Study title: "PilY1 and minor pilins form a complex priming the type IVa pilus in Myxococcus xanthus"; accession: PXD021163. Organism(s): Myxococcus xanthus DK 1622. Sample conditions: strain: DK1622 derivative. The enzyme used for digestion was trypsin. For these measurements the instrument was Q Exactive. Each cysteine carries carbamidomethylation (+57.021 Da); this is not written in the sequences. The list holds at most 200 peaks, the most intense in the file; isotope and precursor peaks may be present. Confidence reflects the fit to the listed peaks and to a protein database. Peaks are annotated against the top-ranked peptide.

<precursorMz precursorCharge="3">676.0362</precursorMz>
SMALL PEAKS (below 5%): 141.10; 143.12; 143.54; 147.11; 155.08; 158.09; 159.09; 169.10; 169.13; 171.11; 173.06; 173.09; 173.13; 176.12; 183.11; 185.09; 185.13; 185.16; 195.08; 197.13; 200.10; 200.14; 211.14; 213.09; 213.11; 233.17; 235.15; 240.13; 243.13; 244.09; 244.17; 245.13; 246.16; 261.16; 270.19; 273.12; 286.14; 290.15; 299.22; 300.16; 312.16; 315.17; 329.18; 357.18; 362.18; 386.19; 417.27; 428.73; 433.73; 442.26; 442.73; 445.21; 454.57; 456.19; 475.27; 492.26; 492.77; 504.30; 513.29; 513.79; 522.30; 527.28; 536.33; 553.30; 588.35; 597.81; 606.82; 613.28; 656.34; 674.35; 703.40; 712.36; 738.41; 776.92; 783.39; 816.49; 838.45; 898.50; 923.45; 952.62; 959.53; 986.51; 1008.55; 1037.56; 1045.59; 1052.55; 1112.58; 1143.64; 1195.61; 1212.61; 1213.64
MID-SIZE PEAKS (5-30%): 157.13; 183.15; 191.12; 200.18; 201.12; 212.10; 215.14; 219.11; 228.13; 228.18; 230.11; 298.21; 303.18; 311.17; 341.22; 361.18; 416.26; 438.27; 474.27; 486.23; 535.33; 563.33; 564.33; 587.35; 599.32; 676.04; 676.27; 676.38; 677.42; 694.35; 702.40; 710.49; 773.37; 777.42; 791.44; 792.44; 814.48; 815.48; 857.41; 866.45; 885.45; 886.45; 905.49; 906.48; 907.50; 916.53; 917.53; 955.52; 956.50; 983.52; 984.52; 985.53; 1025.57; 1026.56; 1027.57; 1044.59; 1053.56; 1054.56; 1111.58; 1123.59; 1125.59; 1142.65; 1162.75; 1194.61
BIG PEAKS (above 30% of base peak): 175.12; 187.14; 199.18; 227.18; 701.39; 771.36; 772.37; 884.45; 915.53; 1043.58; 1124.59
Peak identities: 175.12 (y(1) +R); 290.15 (y(2) +D); 361.18 (y(3) +A); 474.27 (y(4) +I); 587.35 (y(5) +L); 701.39 (y(6) +N); 814.48 (y(7) +I); 915.53 (y(8) +T); 1043.58 (y(9) +Q); 522.30 (y(9)^2+); 1142.65 (y(10) +V); 357.18 (b(3) +RAE); 486.23 (b(4) +E); 599.32 (b(5) +I); 300.16 (b(5)^2+); 656.34 (b(6) +G); 771.36 (b(7) +D); 386.19 (b(7)^2+); 884.45 (b(8) +I); 442.73 (b(8)^2+); 983.52 (b(9) +V); 492.26 (b(9)^2+); 1111.58 (b(10) +Q); 1212.61 (b(11) +T); 606.82 (b(11)^2+); 776.92 (b(14)^2+ +INL); 158.09 (y(1)-NH3); 273.12 (y(2)-NH3); 898.50 (y(8)-NH3); 1025.57 (y(9)-H2O); 1026.56 (y(9)-NH3); 513.29 (y(9)-H2O^2+); 433.73 (b(8)-H2O^2+); 1194.61 (b(11)-H2O); 597.81 (b(11)-H2O^2+); 955.52 (a(9)); 676.04 (precursor^3+); 143.12 (internal IG-CO); 157.13 (internal IA-CO); 171.11 (internal IG); 173.06 (internal GD); 185.13 (internal IA); 187.14 (internal TI-CO); 197.13 (internal TI-H2O); 200.14 (internal VQ-CO); 212.10 (internal QT-H2O); 215.14 (internal TI); 228.13 (internal VQ); 230.11 (internal QT); 243.13 (internal EI); 286.14 (internal IGD); 311.17 (internal VQT-H2O); 329.18 (internal VQT); 341.22 (internal IVQ); 442.26 (internal IVQT); 176.12 (y(1) 13C); 213.11 (internal QT-H2O 13C); 362.18 (y(3) 13C); 475.27 (y(4) 13C); 492.77 (b(9)^2+ 13C); 513.79 (y(9)-H2O^2+ 13C); 588.35 (y(5) 13C); 702.40 (y(6) 13C); 703.40 (y(6) 13C2); 772.37 (b(7) 13C); 773.37 (b(7) 13C2); 815.48 (y(7) 13C); 816.49 (y(7) 13C2); 885.45 (b(8) 13C); 886.45 (b(8) 13C2); 916.53 (y(8) 13C); 917.53 (y(8) 13C2); 984.52 (b(9) 13C); 985.53 (b(9) 13C2); 1027.57 (y(9)-NH3 13C); 1044.59 (y(9) 13C); 1045.59 (y(9) 13C2); 1112.58 (b(10) 13C); 1195.61 (b(11)-H2O 13C)
Best candidate: RAEEIGDIVQTINLIADR [50%]; else RAEEIGDIVQTINLLADR [50%]
Looks chimeric with: LLAFNDLFIGAR [z=2] - 227.18 (b(2)); 246.16 (y(2)); 298.21 (b(3)); 303.18 (y(3)); 416.26 (y(4)); 563.33 (y(5)); 674.35 (b(6)); 791.44 (y(7)); 905.49 (y(8)); 1052.55 (y(9)); 1123.59 (y(10))